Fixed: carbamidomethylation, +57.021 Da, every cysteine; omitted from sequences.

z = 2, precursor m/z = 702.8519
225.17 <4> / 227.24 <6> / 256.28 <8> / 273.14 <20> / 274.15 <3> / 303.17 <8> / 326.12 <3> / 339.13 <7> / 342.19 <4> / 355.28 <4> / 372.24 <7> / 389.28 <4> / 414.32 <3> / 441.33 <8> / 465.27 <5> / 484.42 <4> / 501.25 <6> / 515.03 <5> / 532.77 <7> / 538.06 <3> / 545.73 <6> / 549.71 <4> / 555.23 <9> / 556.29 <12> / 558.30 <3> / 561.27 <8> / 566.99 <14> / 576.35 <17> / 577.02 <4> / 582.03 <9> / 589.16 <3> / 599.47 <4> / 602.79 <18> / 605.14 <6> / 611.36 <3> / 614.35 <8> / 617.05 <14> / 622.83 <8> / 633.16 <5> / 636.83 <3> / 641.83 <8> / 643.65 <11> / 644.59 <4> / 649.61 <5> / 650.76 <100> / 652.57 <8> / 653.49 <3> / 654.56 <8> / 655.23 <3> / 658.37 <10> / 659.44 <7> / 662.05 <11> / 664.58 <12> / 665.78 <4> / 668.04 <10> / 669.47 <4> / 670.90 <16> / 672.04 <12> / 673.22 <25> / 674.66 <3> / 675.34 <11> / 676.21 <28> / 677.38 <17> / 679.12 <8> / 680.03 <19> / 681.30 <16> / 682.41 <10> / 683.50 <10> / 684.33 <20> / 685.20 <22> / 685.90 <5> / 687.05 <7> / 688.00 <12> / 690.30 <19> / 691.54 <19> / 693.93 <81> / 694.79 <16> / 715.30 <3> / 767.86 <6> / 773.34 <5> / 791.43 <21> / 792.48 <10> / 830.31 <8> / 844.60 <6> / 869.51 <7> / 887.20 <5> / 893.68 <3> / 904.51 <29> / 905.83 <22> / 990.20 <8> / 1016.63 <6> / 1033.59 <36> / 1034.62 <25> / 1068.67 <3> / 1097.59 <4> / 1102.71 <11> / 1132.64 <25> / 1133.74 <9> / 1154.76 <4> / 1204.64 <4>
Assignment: NSAVEITEEEKR, 99%
Mods: none | Chemical formula: C57H97N17O24 | Mass error: +0.0 ppm | Bond coverage: 7 of 11 | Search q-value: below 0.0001 | Protein match: ATP-dependent helicase/nuclease subunit A (addA, A0ABT5UPG0) | Location: 895-906 | Species: Eubacterium limosum | Precursor neutral mass: 1403.689 Da | Order not fixed by the main ion series: N1-A3, K11-R12
Peak annotations:
273.14: b(3)
303.17: y(2)
355.28: b(4)-NH3
372.24: b(4)
414.32: y(3)-H2O
501.25: b(5)
561.27: y(4)
566.99: y(9)²⁺
614.35: b(6)
690.30: y(5)
693.93: precursor-H2O²⁺
715.30: b(7)
773.34: y(6)-H2O
791.43: y(6)
792.48: y(6) 13C
904.51: y(7)
1033.59: y(8)
1034.62: y(8) 13C
1132.64: y(9)
1133.74: y(9) 13C

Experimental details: Species: Eubacterium limosum. Recorded for this sample: strain: ATCC 8486; material: cells; medium: defined medium with 50 mM proline betaine; treatment: growth substrate proline betaine. Proteolysis: trypsin. What were the spectra measured on? Orbitrap Fusion. Fragment m/z values are accurate only to about 0.5.